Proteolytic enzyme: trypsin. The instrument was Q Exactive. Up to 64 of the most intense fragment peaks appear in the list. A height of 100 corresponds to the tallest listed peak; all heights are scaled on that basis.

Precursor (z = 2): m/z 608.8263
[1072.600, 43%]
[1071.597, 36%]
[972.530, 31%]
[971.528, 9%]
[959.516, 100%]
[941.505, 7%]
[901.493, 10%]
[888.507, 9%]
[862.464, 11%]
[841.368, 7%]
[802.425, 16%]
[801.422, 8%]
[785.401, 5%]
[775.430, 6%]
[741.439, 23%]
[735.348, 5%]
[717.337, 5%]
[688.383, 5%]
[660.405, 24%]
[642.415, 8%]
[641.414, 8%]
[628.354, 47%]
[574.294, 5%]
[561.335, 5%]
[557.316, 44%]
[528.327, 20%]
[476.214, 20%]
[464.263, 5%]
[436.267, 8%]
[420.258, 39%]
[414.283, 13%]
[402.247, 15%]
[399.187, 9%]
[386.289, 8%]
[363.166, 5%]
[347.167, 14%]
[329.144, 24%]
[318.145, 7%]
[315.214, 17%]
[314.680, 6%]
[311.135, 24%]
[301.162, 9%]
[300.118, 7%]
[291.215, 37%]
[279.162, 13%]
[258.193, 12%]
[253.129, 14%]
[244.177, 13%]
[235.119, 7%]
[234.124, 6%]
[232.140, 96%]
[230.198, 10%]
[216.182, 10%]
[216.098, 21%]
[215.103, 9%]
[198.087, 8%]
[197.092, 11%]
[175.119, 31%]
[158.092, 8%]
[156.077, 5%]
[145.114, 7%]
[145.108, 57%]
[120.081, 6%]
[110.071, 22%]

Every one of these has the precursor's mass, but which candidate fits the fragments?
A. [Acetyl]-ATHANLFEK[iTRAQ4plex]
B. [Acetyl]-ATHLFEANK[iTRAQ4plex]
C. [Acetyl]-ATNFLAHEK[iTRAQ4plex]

Choice C, [Acetyl]-ATNFLAHEK[iTRAQ4plex].

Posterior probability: 99%
Identified fragments:
* 291.215 = y(1)
* 420.258 = y(2)
* 557.316 = y(3)
* 628.354 = y(4)
* 314.680 = y(4)^2+
* 741.439 = y(5)
* 888.507 = y(6)
* 215.103 = b(2)
* 329.144 = b(3)
* 476.214 = b(4)
* 402.247 = y(2)-18
* 197.092 = b(2)-18
* 311.135 = b(3)-18
* 363.166 = int. TNF
* 110.071 = imm H
* 120.081 = imm F
* 145.108 = whole tag